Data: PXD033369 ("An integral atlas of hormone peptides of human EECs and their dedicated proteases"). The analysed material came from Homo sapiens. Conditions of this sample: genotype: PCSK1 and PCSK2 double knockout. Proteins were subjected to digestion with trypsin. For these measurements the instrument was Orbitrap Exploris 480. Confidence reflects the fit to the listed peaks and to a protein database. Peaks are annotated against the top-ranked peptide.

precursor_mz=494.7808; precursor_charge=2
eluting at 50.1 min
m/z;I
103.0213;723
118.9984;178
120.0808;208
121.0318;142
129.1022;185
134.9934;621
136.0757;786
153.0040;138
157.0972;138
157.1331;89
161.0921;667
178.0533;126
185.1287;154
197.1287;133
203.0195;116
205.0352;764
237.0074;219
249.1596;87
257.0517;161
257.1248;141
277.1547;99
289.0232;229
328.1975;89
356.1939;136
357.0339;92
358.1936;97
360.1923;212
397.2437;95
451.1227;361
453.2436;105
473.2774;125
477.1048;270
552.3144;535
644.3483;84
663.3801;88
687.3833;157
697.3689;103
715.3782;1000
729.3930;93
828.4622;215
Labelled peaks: 715.3782 (b(8)), 136.0757 (immonium Y), 161.0921 (y(2)), 552.3144 (b(7)), 828.4622 (b(9)), 360.1923 (PVY internal), 129.1022 (a(2)), 687.3833 (a(8)), 257.1248 (GAGA internal), 157.0972 (b(2)), 356.1939 (b(5)), 473.2774 (PVYL internal), 453.2436 (b(6)), 697.3689 (b(8)-H2O), 328.1975 (a(5))
Best candidate: VGAGAPVYLAA (confidence 99%)
Modifications: none; Elemental formula: C46H73N11O13; Calculated mass: 987.5389 Da; Error: +8.2 ppm; Matched intensity: 46%; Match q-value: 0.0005; Precursor neutral mass: 987.547 Da; Termini: one end was not made by the enzyme